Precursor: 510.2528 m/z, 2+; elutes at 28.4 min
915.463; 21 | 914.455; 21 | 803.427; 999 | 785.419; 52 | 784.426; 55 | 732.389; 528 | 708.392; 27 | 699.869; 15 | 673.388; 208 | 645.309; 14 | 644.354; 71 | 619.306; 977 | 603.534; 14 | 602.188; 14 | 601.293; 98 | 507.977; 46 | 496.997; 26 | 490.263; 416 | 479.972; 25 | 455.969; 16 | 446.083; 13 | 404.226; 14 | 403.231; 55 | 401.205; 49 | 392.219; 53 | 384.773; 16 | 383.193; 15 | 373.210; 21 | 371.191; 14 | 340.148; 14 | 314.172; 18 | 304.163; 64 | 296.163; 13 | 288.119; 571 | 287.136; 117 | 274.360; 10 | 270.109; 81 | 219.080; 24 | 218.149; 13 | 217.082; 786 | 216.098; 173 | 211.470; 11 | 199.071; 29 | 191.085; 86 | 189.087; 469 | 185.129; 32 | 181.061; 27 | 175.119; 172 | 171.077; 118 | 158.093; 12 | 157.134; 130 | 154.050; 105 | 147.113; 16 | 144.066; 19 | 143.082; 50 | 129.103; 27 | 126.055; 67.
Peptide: SQ[Deamidated]AIESVER, 99%
Monoisotopic mass: 1018.4931 Da
Mass error: -2.0 ppm
Intensity explained: 80%
Cleavages seen: 7 of 8
Annotation: {"int(AI-CO)": 157.134, "y1-NH3": 158.093, "y1": 175.119, "int(AI)": 185.129, "a2": 189.087, "b2-H2O": 199.071, "b2": 217.082, "b3-H2O": 270.109, "y2-NH3": 287.136, "b3": 288.119, "y2": 304.163, "int(Q[Deamidated]AI)": 314.172, "a4": 373.210, "b4-H2O": 383.193, "b4": 401.205, "y3": 403.231, "y4": 490.263, "y5-H2O": 601.293, "y5": 619.306, "y6": 732.389, "y7-H2O": 785.419, "y7": 803.427, "y8-H2O": 914.455, "y8-H2O iso1": 915.463}

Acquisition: The sample under study is from Homo sapiens. Enzyme used for proteolysis: trypsin. The data were collected using HCD fragmentation.